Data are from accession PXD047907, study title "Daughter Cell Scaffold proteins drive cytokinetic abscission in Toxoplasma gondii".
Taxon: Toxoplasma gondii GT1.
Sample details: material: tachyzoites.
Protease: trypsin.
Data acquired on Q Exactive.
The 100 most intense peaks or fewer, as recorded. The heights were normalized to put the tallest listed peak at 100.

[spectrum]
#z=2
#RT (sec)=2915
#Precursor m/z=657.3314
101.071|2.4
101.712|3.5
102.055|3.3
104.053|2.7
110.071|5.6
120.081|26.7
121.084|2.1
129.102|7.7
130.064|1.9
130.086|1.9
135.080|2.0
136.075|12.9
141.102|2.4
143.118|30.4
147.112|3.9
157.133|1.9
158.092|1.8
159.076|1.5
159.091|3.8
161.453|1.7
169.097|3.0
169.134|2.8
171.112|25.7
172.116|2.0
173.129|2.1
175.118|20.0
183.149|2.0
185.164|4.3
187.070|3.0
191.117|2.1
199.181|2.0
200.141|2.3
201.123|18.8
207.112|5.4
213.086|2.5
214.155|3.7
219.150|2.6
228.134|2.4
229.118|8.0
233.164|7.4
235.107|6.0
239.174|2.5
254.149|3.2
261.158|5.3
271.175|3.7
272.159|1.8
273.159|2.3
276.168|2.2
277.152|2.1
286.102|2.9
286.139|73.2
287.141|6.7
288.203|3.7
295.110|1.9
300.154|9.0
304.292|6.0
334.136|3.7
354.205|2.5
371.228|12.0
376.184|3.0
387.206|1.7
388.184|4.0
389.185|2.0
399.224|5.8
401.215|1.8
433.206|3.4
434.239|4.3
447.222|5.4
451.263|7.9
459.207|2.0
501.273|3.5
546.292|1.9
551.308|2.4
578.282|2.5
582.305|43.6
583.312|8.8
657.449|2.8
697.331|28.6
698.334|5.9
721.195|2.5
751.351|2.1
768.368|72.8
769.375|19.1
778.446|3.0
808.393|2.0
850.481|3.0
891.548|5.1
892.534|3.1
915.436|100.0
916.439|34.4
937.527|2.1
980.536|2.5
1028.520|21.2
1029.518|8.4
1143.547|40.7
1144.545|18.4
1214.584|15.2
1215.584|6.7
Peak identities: M immonium at 104.05, F immonium at 120.08, F immonium M+1 at 121.08, Y immonium at 136.08, a2 at 143.12, y1-NH3 at 158.09, internal-AD-CO at 159.08, b2 at 171.11, b2 M+1 at 172.12, y1 at 175.12, internal-AD at 187.07, internal-DL-CO at 201.12, internal-DL at 229.12, internal-LF-CO at 233.16, internal-LF at 261.16, y2-NH3 at 271.18, internal-YL at 277.15, b3 at 286.14, b3 M+1 at 287.14, y2 at 288.20, internal-MY at 295.11, internal-ADL at 300.15, internal-FAD at 334.14, a4 at 371.23, internal-DLF at 376.18, b4 at 399.22, y3-NH3 at 434.24, internal-ADLF at 447.22, y3 at 451.26, b5 at 546.29, y4 at 582.31, y4 M+1 at 583.31, y5 at 697.33, y5 M+1 at 698.33, y6 at 768.37, y6 M+1 at 769.38, y7 at 915.44, y7 M+1 at 916.44, y8 at 1028.52, y8 M+1 at 1029.52, y9 at 1143.55, y9 M+1 at 1144.55, y10 at 1214.58, y10 M+1 at 1215.58
Candidate: VADLFADMYLR
Confidence in the match: very high
PTMs: none
Error: -0.2 ppm
Cleavages seen: 10 of 10
Observed mass: 1312.648 Da
Stretches of unproven order: none